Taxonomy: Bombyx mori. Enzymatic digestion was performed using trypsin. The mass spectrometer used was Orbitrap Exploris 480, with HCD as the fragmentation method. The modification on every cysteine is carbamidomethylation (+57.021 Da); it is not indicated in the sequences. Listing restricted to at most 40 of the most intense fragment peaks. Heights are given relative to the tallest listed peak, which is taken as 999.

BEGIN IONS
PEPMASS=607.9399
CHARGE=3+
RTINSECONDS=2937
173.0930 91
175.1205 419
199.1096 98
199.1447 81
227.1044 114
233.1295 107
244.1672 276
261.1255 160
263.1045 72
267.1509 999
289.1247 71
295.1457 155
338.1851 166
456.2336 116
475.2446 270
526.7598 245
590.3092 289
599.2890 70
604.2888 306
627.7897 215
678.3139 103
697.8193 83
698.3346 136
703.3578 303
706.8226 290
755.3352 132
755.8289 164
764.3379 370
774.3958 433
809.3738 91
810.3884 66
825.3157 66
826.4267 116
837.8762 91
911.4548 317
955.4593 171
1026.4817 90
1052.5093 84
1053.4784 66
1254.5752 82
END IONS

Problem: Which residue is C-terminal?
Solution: That is arginine (R).

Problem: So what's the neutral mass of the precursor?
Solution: It comes to 1820.798 Da, via (m/z − 1.00728) × 3.

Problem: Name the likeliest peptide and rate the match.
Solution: FFDGTGGNDHAVEHYR
Conf.: secure

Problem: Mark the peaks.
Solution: 175.1205 y1, 263.1045 int(FD), 267.1509 a2, 295.1457 b2, 338.1851 y2, 456.2336 y7(2+), 475.2446 y3, 604.2888 y4, 627.7897 y11(2+), 678.3139 y12(2+), 697.8193 y13-H2O(2+), 703.3578 y5, 706.8226 y13(2+), 755.3352 y14-H2O(2+), 755.8289 y14-NH3(2+), 764.3379 y14(2+), 774.3958 y6, 837.8762 y15(2+), 911.4548 y7, 1026.4817 y8, 1254.5752 y11

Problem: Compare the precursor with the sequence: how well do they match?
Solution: We calculate m/z 607.9362, so the error is +6.1 ppm.

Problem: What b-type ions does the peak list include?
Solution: b2.

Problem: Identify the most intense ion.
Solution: The peak at m/z 267.1509 comes from a2, that is, the first 2 residues (FF), charge 1+, minus CO.